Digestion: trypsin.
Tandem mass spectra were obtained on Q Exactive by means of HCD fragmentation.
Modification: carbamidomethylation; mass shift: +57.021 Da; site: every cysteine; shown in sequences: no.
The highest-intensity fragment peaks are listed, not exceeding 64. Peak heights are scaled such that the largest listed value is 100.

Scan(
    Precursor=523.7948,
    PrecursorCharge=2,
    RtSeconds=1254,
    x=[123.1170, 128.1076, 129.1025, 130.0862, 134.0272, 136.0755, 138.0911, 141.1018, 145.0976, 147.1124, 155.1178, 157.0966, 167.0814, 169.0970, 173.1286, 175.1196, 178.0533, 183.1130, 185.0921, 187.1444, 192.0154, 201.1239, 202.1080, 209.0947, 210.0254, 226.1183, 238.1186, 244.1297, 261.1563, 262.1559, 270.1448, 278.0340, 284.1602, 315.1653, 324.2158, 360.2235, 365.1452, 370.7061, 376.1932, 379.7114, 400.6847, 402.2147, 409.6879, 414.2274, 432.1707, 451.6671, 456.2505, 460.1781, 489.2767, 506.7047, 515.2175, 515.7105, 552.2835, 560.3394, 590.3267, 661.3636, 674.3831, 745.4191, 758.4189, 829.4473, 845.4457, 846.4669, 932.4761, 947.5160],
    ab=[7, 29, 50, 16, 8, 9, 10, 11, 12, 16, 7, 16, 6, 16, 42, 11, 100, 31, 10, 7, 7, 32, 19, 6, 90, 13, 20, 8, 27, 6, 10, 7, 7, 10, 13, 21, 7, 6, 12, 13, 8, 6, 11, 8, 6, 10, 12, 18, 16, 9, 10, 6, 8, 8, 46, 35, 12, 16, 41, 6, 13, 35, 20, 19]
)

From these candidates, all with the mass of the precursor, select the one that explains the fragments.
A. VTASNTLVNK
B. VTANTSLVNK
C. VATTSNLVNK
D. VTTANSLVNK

The answer is VTTANSLVNK, option D. Matching the b and y ions to the spectrum gives 6 for A, 7 for B, 5 for C and 9 for D.

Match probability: 0.99
Peak assignments: 129.1025 [y1-H2O]; 130.0862 [y1-NH3]; 147.1124 [y1]; 173.1286 [a2]; 183.1130 [b2-H2O]; 201.1239 [b2]; 244.1297 [y2-NH3]; 261.1563 [y2]; 284.1602 [b3-H2O]; 315.1653 [int(NSL)]; 360.2235 [y3]; 560.3394 [y5]; 674.3831 [y6]; 745.4191 [y7]; 829.4473 [y8-NH3]; 846.4669 [y8]; 947.5160 [y9]